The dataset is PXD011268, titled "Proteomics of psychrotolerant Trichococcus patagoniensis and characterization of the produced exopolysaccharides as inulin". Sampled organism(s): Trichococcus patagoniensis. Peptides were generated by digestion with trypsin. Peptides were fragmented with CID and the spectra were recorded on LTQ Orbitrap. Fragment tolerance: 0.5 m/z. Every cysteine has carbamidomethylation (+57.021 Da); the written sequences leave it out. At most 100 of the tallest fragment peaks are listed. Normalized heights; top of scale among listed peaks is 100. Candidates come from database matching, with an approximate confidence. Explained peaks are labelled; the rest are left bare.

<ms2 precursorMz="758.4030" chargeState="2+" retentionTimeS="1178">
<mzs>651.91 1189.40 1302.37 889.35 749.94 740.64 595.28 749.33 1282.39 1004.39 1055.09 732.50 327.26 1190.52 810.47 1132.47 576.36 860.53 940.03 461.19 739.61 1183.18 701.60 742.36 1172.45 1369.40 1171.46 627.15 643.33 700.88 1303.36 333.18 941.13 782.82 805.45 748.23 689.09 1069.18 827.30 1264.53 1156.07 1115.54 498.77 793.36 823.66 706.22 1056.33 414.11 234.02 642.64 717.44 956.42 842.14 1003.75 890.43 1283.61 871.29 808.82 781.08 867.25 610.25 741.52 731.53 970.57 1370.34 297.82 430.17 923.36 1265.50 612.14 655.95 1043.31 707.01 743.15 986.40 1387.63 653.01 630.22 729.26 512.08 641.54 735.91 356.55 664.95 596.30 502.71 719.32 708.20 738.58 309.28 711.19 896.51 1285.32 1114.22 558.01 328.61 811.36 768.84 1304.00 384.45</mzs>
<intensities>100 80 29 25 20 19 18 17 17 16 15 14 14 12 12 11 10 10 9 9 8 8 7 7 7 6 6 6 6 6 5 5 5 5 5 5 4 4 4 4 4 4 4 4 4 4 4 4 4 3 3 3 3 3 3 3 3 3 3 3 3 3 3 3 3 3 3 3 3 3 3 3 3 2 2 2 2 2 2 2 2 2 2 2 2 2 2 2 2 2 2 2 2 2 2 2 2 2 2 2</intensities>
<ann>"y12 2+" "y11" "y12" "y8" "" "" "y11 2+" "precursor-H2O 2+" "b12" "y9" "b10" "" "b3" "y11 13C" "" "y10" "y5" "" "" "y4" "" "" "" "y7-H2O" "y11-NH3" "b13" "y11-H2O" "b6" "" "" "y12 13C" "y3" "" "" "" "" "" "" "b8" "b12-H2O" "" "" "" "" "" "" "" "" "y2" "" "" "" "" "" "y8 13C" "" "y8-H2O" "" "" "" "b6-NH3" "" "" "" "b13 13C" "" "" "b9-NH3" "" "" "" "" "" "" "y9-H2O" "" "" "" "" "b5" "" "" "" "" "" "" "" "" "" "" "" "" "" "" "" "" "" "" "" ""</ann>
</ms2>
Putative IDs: {"NVIGQDEAIDKVSK": "99%"}
PTMs: none
Molecular formula: C64H110N18O24
Theoretical neutral mass: 1514.7940 Da
Explained intensity: 61%
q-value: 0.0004
Source protein: ATP-dependent Clp protease ATP-binding subunit ClpE (C8U37_10190, A0A2T5IR01)
Location: 435-448
Protein's organism: Trichococcus patagoniensis
Neutral mass: 1514.791 Da